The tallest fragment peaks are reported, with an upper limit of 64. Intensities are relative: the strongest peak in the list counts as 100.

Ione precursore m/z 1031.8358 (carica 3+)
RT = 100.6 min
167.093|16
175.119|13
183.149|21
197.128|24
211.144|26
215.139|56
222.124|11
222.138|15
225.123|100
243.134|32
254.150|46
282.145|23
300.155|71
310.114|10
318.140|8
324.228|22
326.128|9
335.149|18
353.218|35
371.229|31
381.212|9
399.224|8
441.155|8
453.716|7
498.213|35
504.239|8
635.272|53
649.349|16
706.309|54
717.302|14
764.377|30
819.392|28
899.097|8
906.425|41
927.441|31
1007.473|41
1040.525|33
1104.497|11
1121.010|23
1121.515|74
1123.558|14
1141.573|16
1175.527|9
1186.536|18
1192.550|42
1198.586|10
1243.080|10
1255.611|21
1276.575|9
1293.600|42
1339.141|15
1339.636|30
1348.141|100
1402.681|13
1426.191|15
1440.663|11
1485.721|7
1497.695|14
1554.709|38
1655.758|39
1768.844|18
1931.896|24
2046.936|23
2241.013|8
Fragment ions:
175.119: y(1)
335.149: y(2)
498.213: y(3)
635.272: y(4)
318.140: y(4)^2
706.309: y(5)
819.392: y(6)
906.425: y(7)
453.716: y(7)^2
1007.473: y(8)
504.239: y(8)^2
1121.515: y(9)
1192.550: y(10)
1293.600: y(11)
1440.663: y(12)
1497.695: y(13)
1554.709: y(14)
1655.758: y(15)
1768.844: y(16)
1931.896: y(17)
2046.936: y(18)
2241.013: y(19)
1121.010: y(19)^2
1186.536: y(20)^2
1243.080: y(21)^2
1348.141: y(23)^2
1426.191: y(25)^2
243.134: b(2)
300.155: b(3)
399.224: b(4)
1104.497: y(9)-17
1175.527: y(10)-17
1276.575: y(11)-17
1339.141: y(23)-18^2
1339.636: y(23)-17^2
225.123: b(2)-18
282.145: b(3)-18
381.212: b(4)-18
215.139: a(2)
371.229: a(4)
183.149: int(PI-28)
197.128: int(VP)
211.144: int(PI)
254.150: int(GVP)
310.114: int(H[Carbamidomethyl]D)
324.228: int(PII)
326.128: int(MH[Carbamidomethyl])
441.155: int(MH[Carbamidomethyl]D)
649.349: int(PIIMH[Carbamidomethyl])
764.377: int(PIIMH[Carbamidomethyl]D)
Suggested sequence: ELGVPIIMH[Carbamidomethyl]DYLTGGFTANTSLAHYC[Carbamidomethyl]R
Confidence in the match: 90%
Modifications: carbamidomethylation on H9 and carbamidomethylation on C26 | Chemical formula: C137H209N37O41S2 | Monoisotopic mass: 3092.4848 Da | Intensity explained: 85% | Backbone bonds with an ion: 24 of 26 | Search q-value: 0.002 | Organism: Cajanus cajan | Observed mass: 3092.486 Da | Residues whose order the peaks leave open: E1-L2, P5-I6

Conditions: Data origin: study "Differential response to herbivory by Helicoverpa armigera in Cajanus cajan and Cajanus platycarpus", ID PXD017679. Organism: Cajanus cajan. Recorded for this sample: material: leaf. The sample was digested using trypsin. Spectrometer: Q Exactive HF.